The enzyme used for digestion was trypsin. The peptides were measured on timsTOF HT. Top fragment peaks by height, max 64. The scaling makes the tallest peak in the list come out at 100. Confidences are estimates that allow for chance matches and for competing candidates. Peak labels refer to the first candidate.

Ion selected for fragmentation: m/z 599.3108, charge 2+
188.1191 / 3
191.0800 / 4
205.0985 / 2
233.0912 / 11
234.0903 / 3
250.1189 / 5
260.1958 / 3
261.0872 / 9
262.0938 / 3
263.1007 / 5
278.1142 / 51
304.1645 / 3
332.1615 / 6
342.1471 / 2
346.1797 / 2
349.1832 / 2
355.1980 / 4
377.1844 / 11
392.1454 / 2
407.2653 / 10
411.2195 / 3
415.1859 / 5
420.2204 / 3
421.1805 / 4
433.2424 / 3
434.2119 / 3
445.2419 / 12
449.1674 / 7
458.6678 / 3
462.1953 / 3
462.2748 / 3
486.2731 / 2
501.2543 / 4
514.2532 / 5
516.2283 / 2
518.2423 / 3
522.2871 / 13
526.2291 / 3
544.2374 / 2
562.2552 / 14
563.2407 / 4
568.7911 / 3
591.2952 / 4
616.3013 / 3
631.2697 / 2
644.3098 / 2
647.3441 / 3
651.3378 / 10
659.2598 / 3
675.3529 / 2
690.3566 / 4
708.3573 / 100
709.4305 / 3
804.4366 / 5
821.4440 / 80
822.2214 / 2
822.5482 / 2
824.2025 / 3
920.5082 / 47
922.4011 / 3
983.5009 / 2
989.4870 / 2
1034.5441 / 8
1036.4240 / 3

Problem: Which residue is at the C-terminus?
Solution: Lysine, K.

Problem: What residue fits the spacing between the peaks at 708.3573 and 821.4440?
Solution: A gap of 113.0867 fits leucine or isoleucine (L/I), residue mass 113.0841.

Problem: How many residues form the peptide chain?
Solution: 10 residues in total.

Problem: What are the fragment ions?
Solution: 260.20 y(2), 407.27 y(3), 522.29 y(4), 651.34 y(5), 708.36 y(6), 821.44 y(7), 411.22 y(7)++, 920.51 y(8), 1034.54 y(9), 278.11 b(2), 377.18 b(3), 690.36 y(6)-H2O, 261.09 b(2)-NH3, 250.12 a(2), 349.18 a(3), 263.10 int(DF), 392.15 int(EDF), 449.17 int(GEDF)

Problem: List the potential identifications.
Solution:
1. YNVLGEDFLK (confidence 0.99)

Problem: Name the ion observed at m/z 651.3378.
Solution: That peak, m/z 651.3378, is y(5): the last 5 residues (EDFLK), charge 1+.

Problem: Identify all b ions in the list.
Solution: b2 and b3.

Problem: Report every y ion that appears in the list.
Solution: y2, y3, y4, y5, y6, y7, y8 and y9.

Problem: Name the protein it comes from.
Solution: Beta-xylanase (CHGG_03680, Q2H7X4), residues 128 to 137.